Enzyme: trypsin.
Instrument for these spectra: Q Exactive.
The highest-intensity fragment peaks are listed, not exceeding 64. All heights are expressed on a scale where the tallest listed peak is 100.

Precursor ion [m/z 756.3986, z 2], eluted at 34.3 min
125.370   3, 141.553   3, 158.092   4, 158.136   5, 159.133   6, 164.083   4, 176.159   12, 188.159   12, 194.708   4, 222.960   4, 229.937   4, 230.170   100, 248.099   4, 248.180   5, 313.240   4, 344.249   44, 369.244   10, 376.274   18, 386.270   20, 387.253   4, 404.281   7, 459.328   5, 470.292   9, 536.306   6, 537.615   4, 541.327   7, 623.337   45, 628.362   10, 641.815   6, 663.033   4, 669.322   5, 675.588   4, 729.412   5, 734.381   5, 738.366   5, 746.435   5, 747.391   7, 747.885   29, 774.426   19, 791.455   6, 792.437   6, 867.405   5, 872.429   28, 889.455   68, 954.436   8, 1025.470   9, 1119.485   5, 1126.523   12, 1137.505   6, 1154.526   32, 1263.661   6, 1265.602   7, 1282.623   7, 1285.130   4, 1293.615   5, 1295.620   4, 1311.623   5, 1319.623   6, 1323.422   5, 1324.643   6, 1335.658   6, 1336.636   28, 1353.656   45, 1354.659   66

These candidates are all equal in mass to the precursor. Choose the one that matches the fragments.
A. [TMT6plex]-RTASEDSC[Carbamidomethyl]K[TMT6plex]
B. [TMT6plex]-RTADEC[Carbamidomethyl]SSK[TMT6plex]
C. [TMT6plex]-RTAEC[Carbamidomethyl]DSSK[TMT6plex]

Option A.

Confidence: 99%
Peaks accounted for: 230.170 [cleaved tag], 889.455 [b6], 623.337 [y3], 747.885 [p-17^2], 872.429 [b6-17], 386.270 [b1], 774.426 [b5], 376.274 [y1], 1126.523 [y8], 628.362 [b4-17], 470.292 [b2-17], 1025.470 [y7], 954.436 [y6], 747.391 [p-18^2], 541.327 [b3-17], 536.306 [y2], 746.435 [a5], 738.366 [y4], 459.328 [a2], 1119.485 [b8-17], 867.405 [y5]